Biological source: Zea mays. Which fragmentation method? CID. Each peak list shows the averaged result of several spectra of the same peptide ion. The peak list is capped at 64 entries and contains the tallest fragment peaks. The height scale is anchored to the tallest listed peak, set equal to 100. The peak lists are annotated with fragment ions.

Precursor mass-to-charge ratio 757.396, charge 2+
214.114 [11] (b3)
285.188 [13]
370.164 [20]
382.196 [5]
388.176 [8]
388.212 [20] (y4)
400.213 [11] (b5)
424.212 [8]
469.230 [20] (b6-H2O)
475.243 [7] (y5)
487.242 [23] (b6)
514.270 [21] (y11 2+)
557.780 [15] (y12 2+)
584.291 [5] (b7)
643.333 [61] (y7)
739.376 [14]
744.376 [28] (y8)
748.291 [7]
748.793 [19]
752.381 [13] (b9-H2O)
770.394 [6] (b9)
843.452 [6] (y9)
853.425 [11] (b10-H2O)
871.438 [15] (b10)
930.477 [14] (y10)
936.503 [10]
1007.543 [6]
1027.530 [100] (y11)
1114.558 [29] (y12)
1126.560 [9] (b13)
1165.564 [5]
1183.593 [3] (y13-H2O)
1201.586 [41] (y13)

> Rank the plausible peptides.
AAAVSSPSVTPASPSGK (0.99)

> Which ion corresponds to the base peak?
Peak m/z 1027.530 -> y11: the last 11 residues (PSVTPASPSGK), charge 1+.

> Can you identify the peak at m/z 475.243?
For m/z 475.243, the assignment is y5: the last 5 residues (SPSGK), charge 1+.

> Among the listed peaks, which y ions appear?
y4, y5, y7, y8, y9, y10, y11, y12 and y13.